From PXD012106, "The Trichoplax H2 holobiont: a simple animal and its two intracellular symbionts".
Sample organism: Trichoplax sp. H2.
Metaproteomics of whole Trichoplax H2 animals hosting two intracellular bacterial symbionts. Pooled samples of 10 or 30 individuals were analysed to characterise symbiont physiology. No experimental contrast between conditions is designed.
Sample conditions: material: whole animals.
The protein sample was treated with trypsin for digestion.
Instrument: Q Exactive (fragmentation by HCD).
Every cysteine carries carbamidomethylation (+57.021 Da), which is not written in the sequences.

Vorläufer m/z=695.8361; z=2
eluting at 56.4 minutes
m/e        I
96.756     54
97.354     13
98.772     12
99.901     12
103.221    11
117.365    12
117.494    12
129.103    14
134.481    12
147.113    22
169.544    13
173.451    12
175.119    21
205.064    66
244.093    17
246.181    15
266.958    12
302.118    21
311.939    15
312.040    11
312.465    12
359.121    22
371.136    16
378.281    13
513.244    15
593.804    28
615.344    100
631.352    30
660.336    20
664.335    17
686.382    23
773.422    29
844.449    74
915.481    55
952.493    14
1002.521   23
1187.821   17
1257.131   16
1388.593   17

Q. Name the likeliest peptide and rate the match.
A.
  M[Oxidation]GPSSAASAPTGNVK (99%)

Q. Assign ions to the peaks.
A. 147.113: y1, 246.181: y2, 615.344: y6, 686.382: y7, 773.422: y8, 844.449: y9, 915.481: y10, 1002.521: y11, 593.804: y13^2, 205.064: b2, 302.118: b3, 129.103: y1-H2O, 371.136: b4-H2O

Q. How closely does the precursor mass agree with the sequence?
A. The theoretical value, m/z 695.8352, yields a relative error of +1.3 ppm.

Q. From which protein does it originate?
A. GTP-binding protein o-rab1 (TRIADDRAFT_49844, B3RKM7, Trichoplax adhaerens), residues 173 to 187.

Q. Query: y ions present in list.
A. y1, y2, y6, y7, y8, y9, y10, y11 and y13.